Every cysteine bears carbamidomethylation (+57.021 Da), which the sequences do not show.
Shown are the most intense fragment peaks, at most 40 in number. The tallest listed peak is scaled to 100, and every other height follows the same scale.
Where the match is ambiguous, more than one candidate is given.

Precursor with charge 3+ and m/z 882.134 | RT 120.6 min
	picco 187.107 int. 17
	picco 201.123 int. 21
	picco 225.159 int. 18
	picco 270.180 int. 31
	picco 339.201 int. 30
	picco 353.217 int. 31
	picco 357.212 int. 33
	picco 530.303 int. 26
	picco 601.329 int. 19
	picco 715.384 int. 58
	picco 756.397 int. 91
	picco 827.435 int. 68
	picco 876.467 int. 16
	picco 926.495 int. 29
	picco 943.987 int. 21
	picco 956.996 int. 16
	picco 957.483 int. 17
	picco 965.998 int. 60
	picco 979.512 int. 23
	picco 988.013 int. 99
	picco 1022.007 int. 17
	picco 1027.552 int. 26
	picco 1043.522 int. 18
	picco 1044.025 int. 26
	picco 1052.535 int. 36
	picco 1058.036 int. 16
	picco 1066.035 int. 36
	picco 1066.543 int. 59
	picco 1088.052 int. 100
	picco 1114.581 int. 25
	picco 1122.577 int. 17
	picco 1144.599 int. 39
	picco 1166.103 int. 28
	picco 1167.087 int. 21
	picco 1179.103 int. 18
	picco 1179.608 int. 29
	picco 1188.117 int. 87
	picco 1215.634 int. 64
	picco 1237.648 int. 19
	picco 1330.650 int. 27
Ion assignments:
y4: 530.30
y6 +PE: 756.40
y7 +A: 827.44
y8 +V: 926.50
y9 +T: 1027.55
y10 +S: 1114.58
y11 +T: 1215.63
y12 +D: 1330.65
y19++: 1052.54
y20++ +A: 1088.05
y21++ +L: 1144.60
y22++ +S: 1188.12
y23++ +V: 1237.65
b3 +GLV: 270.18
b4 +S: 357.21
y19-H2O++: 1043.52
y19-NH3++: 1044.03
y22-H2O++: 1179.10
y22-NH3++: 1179.61
b4-H2O: 339.20
b10-H2O: 957.48
precursor-NH3+++: 876.47
internal-VS: 187.11
internal-SL: 201.12
Match: GLVSLAEPGILLIDTSTVAPELNQR with a calcium ion in place of two protons (+37.947 Da) (unlocalised)
Probability: 90%
Protein: 3-hydroxyisobutyrate dehydrogenase (BATR1942_02815, A0ABM5LUM6)
Protein's organism: Bacillus atrophaeus
Observed mass: 2643.380 Da

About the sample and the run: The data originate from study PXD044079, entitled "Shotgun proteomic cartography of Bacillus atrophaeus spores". Material from Bacillus atrophaeus ATCC 9372 was analysed. Proteolysis was carried out with trypsin. Note that the instrument was Q Exactive HF.